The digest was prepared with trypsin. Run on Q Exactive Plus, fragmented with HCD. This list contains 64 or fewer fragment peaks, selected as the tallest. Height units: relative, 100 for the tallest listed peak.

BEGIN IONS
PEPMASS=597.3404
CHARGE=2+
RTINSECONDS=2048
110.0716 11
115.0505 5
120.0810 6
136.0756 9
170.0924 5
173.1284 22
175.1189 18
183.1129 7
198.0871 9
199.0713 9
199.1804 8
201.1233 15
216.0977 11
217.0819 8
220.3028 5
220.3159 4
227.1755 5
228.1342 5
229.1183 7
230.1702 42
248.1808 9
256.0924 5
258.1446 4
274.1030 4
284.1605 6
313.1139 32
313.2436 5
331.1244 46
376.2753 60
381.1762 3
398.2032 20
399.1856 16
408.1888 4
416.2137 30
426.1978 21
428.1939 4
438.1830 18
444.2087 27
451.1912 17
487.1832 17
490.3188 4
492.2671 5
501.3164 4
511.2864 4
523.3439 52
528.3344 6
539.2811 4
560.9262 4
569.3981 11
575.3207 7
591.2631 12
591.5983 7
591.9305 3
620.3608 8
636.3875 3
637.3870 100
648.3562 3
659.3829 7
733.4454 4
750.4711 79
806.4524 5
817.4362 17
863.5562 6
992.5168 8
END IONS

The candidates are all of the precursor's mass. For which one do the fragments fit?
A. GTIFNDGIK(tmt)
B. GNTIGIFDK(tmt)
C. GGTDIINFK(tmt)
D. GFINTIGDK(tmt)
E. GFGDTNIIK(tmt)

C = GGTDIINFK(tmt).

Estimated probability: 99%
Fragment ions: 637.3870 is y3, 750.4711 is y4, 376.2753 is y1, 523.3439 is y2, 331.1244 is b4, 230.1702 is tag ion, 313.1139 is b4-H2O, 416.2137 is a5, 444.2087 is b5, 426.1978 is b5-H2O, 201.1233 is int. DI-CO, 216.0977 is b3, 199.0713 is int. TD-H2O, 198.0871 is b3-H2O, 199.1804 is int. II-CO, 620.3608 is y3-NH3, 217.0819 is int. TD, 229.1183 is int. DI, 120.0810 is Imm-F, 863.5562 is y5, 228.1342 is int. IN, 115.0505 is b2, 256.0924 is int. GTD-H2O, 227.1755 is int. II, 539.2811 is b6-H2O, 733.4454 is y4-NH3, 274.1030 is int. GTD